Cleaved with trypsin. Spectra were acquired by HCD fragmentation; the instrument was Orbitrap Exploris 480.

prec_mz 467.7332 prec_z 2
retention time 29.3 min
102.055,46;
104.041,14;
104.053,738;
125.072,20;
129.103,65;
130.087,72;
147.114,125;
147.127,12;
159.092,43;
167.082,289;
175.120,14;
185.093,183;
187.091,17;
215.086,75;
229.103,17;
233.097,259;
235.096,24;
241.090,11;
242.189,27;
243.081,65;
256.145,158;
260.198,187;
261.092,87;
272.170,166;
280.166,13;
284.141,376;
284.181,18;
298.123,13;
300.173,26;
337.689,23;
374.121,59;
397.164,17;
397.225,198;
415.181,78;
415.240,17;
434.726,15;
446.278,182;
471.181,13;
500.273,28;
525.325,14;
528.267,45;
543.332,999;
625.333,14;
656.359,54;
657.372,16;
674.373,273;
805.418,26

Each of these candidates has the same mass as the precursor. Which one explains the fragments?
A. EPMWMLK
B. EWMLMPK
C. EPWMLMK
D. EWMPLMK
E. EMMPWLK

E, peptide EMMPWLK.

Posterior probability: 0.99
Matched peaks: 147.114 -> y1; 260.198 -> y2; 446.278 -> y3; 543.332 -> y4; 272.170 -> y4++; 674.373 -> y5; 337.689 -> y5++; 805.418 -> y6; 261.092 -> b2; 129.103 -> y1-H2O; 130.087 -> y1-NH3; 242.189 -> y2-H2O; 525.325 -> y4-H2O; 243.081 -> b2-H2O; 374.121 -> b3-H2O; 471.181 -> b4-H2O; 102.055 -> a1; 233.097 -> a2; 229.103 -> int. MP; 256.145 -> int. PW-CO; 284.141 -> int. PW; 300.173 -> int. WL; 397.225 -> int. PWL; 415.181 -> int. MPW; 528.267 -> int. MPWL; 104.053 -> imm. M; 159.092 -> imm. W